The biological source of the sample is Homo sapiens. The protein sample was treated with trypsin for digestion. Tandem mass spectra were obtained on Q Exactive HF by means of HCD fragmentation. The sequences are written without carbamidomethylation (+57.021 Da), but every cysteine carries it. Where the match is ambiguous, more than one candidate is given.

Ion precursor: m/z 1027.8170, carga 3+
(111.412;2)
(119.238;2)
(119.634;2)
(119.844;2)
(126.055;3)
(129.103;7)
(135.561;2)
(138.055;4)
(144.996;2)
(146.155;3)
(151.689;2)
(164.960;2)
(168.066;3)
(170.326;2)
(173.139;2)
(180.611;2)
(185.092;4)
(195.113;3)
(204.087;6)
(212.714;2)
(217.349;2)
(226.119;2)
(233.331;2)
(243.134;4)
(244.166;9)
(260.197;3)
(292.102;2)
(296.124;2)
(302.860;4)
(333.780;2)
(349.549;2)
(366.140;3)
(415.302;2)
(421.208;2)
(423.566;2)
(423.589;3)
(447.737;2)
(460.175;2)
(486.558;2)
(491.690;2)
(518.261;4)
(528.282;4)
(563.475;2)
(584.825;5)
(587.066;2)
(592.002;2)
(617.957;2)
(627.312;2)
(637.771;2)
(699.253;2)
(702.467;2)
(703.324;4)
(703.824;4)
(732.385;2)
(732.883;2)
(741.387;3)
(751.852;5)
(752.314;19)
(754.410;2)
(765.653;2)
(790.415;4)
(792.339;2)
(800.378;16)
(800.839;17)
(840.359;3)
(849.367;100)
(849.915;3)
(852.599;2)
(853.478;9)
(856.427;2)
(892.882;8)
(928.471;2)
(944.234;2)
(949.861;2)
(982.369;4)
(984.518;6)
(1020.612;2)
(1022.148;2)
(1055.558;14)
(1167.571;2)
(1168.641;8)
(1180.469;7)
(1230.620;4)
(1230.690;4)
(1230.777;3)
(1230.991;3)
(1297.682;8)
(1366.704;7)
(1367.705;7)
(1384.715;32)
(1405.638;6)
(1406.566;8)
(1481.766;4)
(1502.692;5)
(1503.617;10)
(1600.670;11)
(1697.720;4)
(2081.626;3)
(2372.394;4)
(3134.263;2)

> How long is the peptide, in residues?
Number of residues: 28.

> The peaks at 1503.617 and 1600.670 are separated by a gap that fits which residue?
The distance between the peaks is 97.053, which fits the residue mass of proline (P), 97.053.

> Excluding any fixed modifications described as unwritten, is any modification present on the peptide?
The answer is yes: phosphorylation on S26.

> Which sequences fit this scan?
KAPQSLEVMAIESPPPPEPTPADCQS(ph)PK, 99%

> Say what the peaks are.
244.166 y2 +PK; 699.253 y5 +CQS(ph); 982.369 y8 +PAD; 491.690 y8^2+; 1180.469 y10 +PT; 1406.566 y12 +PE; 1503.617 y13 +P; 752.314 y13^2+; 1600.670 y14 +P; 800.839 y14^2+; 1697.720 y15 +P; 849.367 y15^2+; 892.882 y16^2+ +S; 754.410 b7; 853.478 b8 +V; 984.518 b9 +M; 1055.558 b10 +A; 528.282 b10^2+; 1168.641 b11 +I; 584.825 b11^2+; 1297.682 b12 +E; 1384.715 b13 +S; 1481.766 b14 +P; 741.387 b14^2+; 129.103 y1-H2O; 1405.638 y13-H3PO4; 703.324 y13-H3PO4^2+; 1502.692 y14-H3PO4; 751.852 y14-H3PO4^2+; 800.378 y15-H3PO4^2+; 840.359 y15-H2O^2+; 1366.704 b13-H2O; 732.385 b14-H2O^2+; 1022.148 p-NH3^3+; 185.092 int. SP; 195.113 int. PP; 226.119 int. PQ; 243.134 int. LE; 421.208 int. PPPE; 518.261 int. PPPPE; 703.824 y13-H3PO4^2+ M+1; 732.883 b14-H2O^2+ M+1; 1367.705 b13-H2O M+1

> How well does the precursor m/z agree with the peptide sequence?
The mass error is +1.8 ppm, as the calculated m/z is 1027.8151.

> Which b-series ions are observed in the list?
b7, b8, b9, b10, b11, b12, b13 and b14.

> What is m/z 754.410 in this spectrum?
The identity of the m/z 754.410 peak is b7: the first 7 residues (KAPQSLE), charge 1+.

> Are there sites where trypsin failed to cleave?
1, after K1.